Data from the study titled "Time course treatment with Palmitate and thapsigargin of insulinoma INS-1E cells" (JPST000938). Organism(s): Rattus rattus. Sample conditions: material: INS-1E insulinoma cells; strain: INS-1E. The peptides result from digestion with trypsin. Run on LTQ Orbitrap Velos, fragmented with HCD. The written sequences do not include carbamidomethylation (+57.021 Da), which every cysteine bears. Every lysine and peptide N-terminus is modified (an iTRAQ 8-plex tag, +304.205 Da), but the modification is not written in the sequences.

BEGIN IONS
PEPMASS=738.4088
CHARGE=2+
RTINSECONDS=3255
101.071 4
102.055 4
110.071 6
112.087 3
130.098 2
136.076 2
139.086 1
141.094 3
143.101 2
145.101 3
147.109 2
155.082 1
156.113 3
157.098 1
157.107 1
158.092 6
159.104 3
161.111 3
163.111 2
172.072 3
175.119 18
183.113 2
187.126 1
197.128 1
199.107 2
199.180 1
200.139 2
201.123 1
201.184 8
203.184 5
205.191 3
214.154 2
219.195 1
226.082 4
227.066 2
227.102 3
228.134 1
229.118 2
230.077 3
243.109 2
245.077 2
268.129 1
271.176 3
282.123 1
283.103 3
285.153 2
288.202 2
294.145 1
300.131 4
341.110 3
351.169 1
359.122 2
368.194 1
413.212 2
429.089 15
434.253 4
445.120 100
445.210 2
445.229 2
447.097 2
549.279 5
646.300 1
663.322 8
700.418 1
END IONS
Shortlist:
1. EDNIGNQLLR 99%
Modifications: only the fixed ones | Chemical formula: C55[13C]7H106N19[15N]O21 | Precursor mass error: -1.1 ppm | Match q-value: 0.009 | Neutral mass: 1474.803 Da
Assignments:
- 101.07: imm Q
- 102.06: imm E
- 112.09: imm R-17
- 157.11: y1-18
- 158.09: y1-17
- 175.12: y1
- 271.18: y2-17
- 288.20: y2
- 434.25: b1
- 549.28: b2
- 646.30: b3-17
- 663.32: b3
- 700.42: y6